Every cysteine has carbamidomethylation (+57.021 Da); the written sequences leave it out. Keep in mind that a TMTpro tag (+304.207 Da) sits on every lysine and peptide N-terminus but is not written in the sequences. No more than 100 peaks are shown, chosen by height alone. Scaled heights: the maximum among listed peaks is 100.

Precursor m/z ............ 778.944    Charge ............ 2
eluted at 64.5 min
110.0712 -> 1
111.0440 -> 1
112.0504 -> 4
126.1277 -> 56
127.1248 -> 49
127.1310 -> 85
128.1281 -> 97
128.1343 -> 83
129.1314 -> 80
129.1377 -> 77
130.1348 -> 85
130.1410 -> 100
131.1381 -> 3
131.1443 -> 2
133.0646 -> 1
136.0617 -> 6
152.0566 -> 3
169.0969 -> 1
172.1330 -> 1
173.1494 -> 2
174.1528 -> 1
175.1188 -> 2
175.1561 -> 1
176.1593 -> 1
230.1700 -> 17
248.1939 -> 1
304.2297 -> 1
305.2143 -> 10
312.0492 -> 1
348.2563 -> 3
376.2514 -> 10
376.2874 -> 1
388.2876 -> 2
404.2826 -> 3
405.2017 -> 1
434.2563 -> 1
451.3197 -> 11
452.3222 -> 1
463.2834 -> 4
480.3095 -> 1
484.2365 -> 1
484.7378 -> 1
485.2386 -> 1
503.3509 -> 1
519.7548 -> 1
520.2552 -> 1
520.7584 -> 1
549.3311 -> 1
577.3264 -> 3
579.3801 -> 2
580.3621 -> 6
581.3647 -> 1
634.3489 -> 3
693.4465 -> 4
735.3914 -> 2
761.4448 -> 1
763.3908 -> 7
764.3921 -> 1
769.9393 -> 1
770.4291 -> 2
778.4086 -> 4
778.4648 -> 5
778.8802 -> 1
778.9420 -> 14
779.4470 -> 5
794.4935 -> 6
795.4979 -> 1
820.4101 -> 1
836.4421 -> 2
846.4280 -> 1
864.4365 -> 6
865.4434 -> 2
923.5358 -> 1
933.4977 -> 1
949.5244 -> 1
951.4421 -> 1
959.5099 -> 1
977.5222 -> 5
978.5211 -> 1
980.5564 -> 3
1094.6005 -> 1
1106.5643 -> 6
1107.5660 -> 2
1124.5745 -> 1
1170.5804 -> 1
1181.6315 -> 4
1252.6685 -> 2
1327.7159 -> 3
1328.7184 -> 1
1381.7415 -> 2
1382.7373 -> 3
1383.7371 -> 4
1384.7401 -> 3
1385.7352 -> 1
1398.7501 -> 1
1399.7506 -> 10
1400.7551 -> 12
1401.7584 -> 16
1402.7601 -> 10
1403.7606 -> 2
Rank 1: ASNGETLEK
Certainty: 0.99
Mods: only the fixed ones | Elemental formula: C54[13C]14H115N13[15N]4O23 | Monoisotopic mass: 1555.8703 Da | Matched intensity: 85% | Cleavages seen: 8 of 8 | Source protein: Migration and invasion enhancer 1 (MIEN1, Q9BRT3) | Residues: 96-104 | Organism: Homo sapiens
Peak identities: tag reporter (130.14) | tag reporter (128.13) | tag reporter (130.13) | tag reporter (127.13) | tag reporter (128.13) | tag reporter (129.13) | tag reporter (129.14) | tag reporter (126.13) | tag reporter (127.12) | precursor++ (778.94) | y1 (451.32) | b1 (376.25) | whole tag (305.21) | b5 (763.39) | b8 (1106.56) | b6 (864.44) | y4 (794.49) | y2 (580.36) | b7 (977.52) | precursor++ M+1 (779.45) | y3 (693.45) | y8 (1181.63) | b2 (463.28) | y6 (980.56) | a1 (348.26) | b3 (577.33) | tag reporter (131.14) | b4 (634.35) | tag reporter (131.14) | precursor-NH3++ (770.43) | b8 M+1 (1107.57) | b6 M+1 (865.44) | a6 (836.44) | a5 (735.39) | b6-H2O (846.43) | y1 M+1 (452.32) | y7 (1094.60) | a7 (949.52) | b7 M+1 (978.52) | b5 M+1 (764.39) | y4 M+1 (795.50) | a3 (549.33) | b7-H2O (959.51) | precursor-H2O++ (769.94) | y5 (923.54) | y2 M+1 (581.36)

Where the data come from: Taxon: Homo sapiens. Protein digestion was performed with trypsin. Which instrument and fragmentation? Orbitrap Exploris 480 and HCD.